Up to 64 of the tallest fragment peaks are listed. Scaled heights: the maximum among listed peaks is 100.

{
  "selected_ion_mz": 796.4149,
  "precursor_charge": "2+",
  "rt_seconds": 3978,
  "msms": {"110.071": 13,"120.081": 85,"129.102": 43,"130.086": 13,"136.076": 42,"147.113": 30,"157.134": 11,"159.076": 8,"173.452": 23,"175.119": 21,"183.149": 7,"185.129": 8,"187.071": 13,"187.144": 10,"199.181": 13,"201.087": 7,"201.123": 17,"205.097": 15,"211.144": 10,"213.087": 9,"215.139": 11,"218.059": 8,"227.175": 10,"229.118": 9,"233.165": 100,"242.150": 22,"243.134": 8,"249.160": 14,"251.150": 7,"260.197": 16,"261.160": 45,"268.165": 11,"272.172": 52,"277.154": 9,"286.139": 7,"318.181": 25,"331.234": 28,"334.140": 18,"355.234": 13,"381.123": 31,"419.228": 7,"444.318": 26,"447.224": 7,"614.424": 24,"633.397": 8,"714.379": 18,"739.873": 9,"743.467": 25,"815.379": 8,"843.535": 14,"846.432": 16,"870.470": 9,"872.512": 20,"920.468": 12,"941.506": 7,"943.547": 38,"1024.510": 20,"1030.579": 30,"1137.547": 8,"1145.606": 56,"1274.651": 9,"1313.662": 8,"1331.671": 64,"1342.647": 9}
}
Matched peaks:
m/z 147.113: y(1)
m/z 260.197: y(2)
m/z 331.234: y(3)
m/z 444.318: y(4)
m/z 614.424: y(6)
m/z 743.467: y(7)
m/z 872.512: y(8)
m/z 943.547: y(9)
m/z 1030.579: y(10)
m/z 1145.606: y(11)
m/z 1274.651: y(12)
m/z 1331.671: y(13)
m/z 739.873: y(14)++
m/z 261.160: b(2)
m/z 318.181: b(3)
m/z 447.224: b(4)
m/z 129.102: y(1)-H2O
m/z 130.086: y(1)-NH3
m/z 1313.662: y(13)-H2O
m/z 233.165: a(2)
m/z 419.228: a(4)
m/z 157.134: internal IA-CO
m/z 159.076: internal SA
m/z 185.129: internal IA
m/z 187.071: internal GE
m/z 199.181: internal II-CO
m/z 201.087: internal AE
m/z 205.097: internal FG
m/z 227.175: internal II
m/z 334.140: internal FGE
m/z 355.234: internal GIIA
m/z 120.081: F immonium
Leading candidate: IFGEN[+0.9840]SAEEGIIALK (very high, 99%)
Modified residues: deamidation on N5
Mass error: +0.7 ppm
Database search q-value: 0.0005
From protein: NADH-dependent butanol dehydrogenase A (SMUL_2638, A0AA86AP85)
Protein positions: 313-327
Observed mass: 1590.815 Da

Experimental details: The study's record names Sulfurospirillum multivorans and Sulfurospirillum cavolei NBRC 109482. The proteins had been digested by trypsin. The instrument was Orbitrap Fusion, and the fragmentation method was HCD.